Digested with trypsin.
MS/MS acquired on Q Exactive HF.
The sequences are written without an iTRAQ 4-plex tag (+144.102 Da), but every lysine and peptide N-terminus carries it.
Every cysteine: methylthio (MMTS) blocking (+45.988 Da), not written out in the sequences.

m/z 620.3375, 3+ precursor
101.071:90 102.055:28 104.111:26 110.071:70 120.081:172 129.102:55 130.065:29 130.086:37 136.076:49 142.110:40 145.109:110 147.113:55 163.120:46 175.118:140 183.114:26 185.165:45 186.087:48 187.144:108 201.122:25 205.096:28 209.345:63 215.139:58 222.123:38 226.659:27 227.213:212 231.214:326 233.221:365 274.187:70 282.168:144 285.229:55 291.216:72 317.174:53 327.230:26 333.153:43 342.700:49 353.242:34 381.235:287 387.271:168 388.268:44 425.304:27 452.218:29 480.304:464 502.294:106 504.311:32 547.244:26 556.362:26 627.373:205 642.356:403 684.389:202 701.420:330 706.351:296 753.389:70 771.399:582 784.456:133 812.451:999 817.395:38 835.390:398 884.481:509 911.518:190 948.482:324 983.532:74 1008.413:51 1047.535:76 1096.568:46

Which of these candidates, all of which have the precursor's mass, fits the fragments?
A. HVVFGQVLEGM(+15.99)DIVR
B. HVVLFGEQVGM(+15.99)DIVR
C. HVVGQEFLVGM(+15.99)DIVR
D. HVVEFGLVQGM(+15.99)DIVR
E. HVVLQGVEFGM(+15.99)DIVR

The answer is HVVFGQVLEGM(+15.99)DIVR, option A. How many b and y ions match? 15 for A, 8 for B, 8 for C, 8 for D and 8 for E.

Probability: 99%
Peak assignments: 812.451 -> b6 | 771.399 -> y7-CH4SO | 884.481 -> y8-CH4SO | 480.304 -> b3 | 642.356 -> y6-CH4SO | 835.390 -> y7 | 948.482 -> y8 | 706.351 -> y6 | 381.235 -> b2 | 627.373 -> b4 | 684.389 -> b5 | 911.518 -> b7 | 120.081 -> immonium F | 387.271 -> y3 | 282.168 -> b1 | 175.118 -> y1 | 784.456 -> a6 | 145.109 -> tag ion | 502.294 -> y4 | 101.071 -> immonium Q | 110.071 -> immonium H | 274.187 -> y2 | 342.700 -> b5 2+ | 186.087 -> int(GQ) | 333.153 -> int(FGQ) | 353.242 -> a2 | 102.055 -> immonium E | 205.096 -> int(FG)